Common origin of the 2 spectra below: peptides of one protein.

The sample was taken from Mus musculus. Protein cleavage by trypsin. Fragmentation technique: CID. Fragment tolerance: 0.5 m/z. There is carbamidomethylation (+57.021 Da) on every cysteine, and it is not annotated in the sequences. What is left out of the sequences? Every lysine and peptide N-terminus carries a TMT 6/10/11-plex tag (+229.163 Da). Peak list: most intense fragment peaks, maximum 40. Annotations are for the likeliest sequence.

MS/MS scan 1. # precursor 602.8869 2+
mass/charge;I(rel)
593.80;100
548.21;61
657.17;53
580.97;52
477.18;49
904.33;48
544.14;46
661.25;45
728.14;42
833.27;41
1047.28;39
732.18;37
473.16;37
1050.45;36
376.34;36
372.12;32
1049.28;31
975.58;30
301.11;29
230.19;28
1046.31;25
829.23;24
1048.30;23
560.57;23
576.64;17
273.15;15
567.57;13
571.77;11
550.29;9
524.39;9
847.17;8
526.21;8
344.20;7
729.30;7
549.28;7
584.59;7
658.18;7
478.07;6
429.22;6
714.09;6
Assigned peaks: y1 +K at 376.34 | y2 +T at 477.18 | y3 +A at 548.21 | y4 +L at 661.25 | y5 +A at 732.18 | y6 +T at 833.27 | y7 +A at 904.33 | b1 +A at 301.11 | b2 +A at 372.12 | b3 +T at 473.16 | b4 +A at 544.14 | b5 +L at 657.17 | b6 +A at 728.14 | b7 +T at 829.23 | b4-H2O at 526.21 | a1 at 273.15 | a2 at 344.20 | prec-H2O++ at 593.80 | y2 M+1 at 478.07 | y3 M+1 at 549.28 | b5 M+1 at 658.18 | b6 M+1 at 729.30
Possible peptides:
1. AATALATK: 99%

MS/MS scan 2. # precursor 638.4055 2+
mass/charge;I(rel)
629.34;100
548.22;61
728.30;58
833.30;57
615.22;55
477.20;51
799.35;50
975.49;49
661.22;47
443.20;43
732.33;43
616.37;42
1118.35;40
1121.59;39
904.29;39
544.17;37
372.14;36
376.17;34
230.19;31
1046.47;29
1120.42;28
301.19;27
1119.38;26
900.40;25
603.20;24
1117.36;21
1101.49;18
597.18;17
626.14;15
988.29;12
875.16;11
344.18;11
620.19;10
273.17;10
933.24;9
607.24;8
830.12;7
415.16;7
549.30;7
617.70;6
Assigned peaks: y1 +K at 376.17 | y2 +T at 477.20 | y3 +A at 548.22 | y4 +L at 661.22 | y5 +A at 732.33 | y6 +T at 833.30 | y7 +A at 904.29 | y8 +A at 975.49 | b1 +A at 301.19 | b2 +A at 372.14 | b3 +A at 443.20 | b4 +T at 544.17 | b5 +A at 615.22 | b6 +L at 728.30 | b7 +A at 799.35 | b8 +T at 900.40 | b5-H2O at 597.18 | a1 at 273.17 | a2 at 344.18 | a3 at 415.16 | prec-H2O++ at 629.34 | y3 M+1 at 549.30
Possible peptides:
1. AAATALATK: 99%

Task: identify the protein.
Large ribosomal subunit protein uL4 (Rpl4, Q9D8E6).

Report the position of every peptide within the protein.
AAATALATK (356-364), AATALATK (357-364).

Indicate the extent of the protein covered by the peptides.
9 of 419 residues; coverage 2%.